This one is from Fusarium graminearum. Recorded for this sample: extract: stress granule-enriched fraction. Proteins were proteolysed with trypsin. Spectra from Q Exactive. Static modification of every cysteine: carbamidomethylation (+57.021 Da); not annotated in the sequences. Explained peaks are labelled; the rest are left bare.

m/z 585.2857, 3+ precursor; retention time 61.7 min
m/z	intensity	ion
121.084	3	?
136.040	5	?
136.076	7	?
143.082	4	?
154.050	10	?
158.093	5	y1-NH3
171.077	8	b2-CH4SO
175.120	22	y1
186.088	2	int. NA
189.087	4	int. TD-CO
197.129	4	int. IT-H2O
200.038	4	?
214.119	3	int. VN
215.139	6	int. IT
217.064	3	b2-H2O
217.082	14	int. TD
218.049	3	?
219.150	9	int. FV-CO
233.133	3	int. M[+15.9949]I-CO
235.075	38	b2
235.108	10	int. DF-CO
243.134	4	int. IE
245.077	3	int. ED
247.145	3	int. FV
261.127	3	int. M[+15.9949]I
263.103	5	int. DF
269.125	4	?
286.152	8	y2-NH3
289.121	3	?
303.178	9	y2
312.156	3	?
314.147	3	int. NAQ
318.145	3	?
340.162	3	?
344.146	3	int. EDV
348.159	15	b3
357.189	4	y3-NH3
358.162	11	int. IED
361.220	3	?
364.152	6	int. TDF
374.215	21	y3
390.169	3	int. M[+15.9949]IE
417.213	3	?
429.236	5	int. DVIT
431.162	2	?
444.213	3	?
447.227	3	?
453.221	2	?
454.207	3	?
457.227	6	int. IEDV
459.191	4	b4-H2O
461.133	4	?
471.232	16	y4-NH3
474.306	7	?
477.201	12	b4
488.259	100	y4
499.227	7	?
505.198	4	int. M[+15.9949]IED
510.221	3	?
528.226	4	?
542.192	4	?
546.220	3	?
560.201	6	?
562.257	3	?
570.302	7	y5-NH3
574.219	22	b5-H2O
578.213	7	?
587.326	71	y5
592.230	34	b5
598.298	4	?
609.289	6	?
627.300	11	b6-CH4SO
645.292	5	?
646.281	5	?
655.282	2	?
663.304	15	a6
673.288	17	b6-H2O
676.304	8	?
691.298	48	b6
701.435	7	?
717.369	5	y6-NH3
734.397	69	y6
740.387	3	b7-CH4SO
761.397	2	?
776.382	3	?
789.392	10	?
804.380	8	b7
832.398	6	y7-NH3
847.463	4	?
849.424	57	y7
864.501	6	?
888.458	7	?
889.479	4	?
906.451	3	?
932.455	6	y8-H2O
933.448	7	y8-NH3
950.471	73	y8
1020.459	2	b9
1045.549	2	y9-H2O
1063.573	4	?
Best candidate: SM[+15.9949]IEDVITDFVNAQR (confidence 0.99)
PTMs: oxidation on M2
Chemical formula: C74H120N20O27S
Calculated monoisotopic mass: 1752.8353 Da
Precursor mass error: +0.0 ppm
Matched intensity: 81%
Bond coverage: 13 of 14
Protein: UDP-glucose 4-epimerase (FUG_LOCUS18752, A0A4E9EA64)
Location: 166-180
Protein's organism: Gibberella zeae
Probably mixed in: ENRFEIVYNLLSVR, 3+, precursor 584.65. Ions: 361.220 is y3 | 474.306 is y4 | 676.304 is b5 | 701.435 is y6 | 789.392 is b6 | 864.501 is y7 | 888.458 is b7